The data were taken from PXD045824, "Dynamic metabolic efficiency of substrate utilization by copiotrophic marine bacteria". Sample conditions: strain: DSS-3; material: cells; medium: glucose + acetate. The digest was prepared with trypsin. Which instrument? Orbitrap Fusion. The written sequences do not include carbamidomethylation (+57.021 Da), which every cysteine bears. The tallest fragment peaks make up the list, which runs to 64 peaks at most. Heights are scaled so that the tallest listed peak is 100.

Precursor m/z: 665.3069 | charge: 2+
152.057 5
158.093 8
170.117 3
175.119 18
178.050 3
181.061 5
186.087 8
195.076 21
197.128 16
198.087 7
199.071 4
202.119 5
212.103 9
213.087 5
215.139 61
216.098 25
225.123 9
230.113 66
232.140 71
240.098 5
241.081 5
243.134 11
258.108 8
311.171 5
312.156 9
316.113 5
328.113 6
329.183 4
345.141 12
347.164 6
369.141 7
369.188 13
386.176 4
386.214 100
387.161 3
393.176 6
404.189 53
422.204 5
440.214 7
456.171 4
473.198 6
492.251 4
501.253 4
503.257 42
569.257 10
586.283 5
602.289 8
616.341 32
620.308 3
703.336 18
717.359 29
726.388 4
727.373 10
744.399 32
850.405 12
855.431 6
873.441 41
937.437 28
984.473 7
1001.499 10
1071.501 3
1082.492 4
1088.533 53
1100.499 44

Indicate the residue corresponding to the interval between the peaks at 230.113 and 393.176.
The interval measures 163.063 and matches tyrosine (Y), residue mass 163.063.

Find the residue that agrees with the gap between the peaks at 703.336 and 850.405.
Here the gap is 147.069, a match for phenylalanine (F) with its residue mass of 147.068.

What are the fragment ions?
175.119  y1
386.214  y3
602.289  y5
703.336  y6
850.405  y7
937.437  y8
1100.499  y9
230.113  b2
393.176  b3
158.093  y1-17
369.188  y3-17
1082.492  y9-18
212.103  b2-18
213.087  b2-17
202.119  a2

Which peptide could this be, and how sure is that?
TQYSFTTDPNR (confidence 0.99)

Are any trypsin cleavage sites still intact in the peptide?
No missed sites.

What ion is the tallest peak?
m/z 386.214 is y3: the last 3 residues (PNR), charge 1+.

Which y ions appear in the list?
y1, y3, y5, y6, y7, y8 and y9.